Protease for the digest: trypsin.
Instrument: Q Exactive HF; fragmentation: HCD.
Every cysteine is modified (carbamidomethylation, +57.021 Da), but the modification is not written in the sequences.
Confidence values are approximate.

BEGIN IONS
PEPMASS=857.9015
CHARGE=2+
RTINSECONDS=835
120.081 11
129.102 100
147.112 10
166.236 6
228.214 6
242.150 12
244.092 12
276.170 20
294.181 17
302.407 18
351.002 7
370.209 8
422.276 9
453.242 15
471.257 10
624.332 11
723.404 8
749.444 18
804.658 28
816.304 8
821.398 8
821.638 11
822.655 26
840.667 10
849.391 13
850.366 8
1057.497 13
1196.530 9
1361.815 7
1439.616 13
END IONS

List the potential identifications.
FKNEDNDEVSDKFK
Confidence: almost certain, 99%

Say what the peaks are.
120.081 imm. F, 129.102 y1-H2O+, 147.112 y1+, 276.170 b2+, 294.181 y2+, 422.276 y3+, 624.332 y5+, 723.404 y6+, 849.391 prec-NH3++, 1196.530 y10+, 1439.616 y12+

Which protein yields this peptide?
Catalase T (CTT1, P06115), residues 425 to 438.

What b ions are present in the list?
b2.

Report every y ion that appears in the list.
y1, y2, y3, y5, y6, y10 and y12.